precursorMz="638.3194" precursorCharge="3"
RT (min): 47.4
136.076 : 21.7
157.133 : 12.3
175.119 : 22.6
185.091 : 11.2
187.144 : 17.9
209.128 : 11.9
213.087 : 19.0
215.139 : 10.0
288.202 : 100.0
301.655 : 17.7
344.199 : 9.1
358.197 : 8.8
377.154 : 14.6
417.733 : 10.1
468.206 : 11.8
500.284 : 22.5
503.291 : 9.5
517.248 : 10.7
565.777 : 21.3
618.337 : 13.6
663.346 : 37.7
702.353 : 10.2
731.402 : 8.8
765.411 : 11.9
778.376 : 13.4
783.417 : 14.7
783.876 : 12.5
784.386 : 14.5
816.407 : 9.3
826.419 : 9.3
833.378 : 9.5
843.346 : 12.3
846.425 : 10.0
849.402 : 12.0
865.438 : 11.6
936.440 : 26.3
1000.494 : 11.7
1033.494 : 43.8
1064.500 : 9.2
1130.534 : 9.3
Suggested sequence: EQHKLFPPSADYPDLR
How sure: 90%
Other contenders: n/a
PTMs: none
Elemental formula: C87H129N23O26
Explained intensity: 65%
Bonds covered: 9 of 15
Precursor neutral mass: 1911.936 Da
Order not shown by the fragments: E1-F6, P13-D14
Annotation:
288.202 → y(2)
1033.494 → y(9)
663.346 → y(5)
936.440 → y(8)
175.119 → y(1)
500.284 → y(4)
136.076 → Y immonium
565.777 → y(10)²⁺
213.087 → int. PD
783.417 → b(6)
377.154 → b(3)-H2O
618.337 → b(5)-H2O
778.376 → y(6)
849.402 → y(7)
765.411 → b(6)-H2O
468.206 → int. PPSAD
185.091 → int. PS
517.248 → y(9)²⁺
1130.534 → y(10)

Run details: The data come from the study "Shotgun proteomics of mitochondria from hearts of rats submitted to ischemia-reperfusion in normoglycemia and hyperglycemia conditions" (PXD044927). Sample species: Rattus norvegicus. Sample details: material: cardiac mitochondria; treatment: ex vivo ischemia-reperfusion; medium: hyperglycemic Krebs-Henseleit buffer. Enzyme: trypsin. MS used: Q Exactive HF.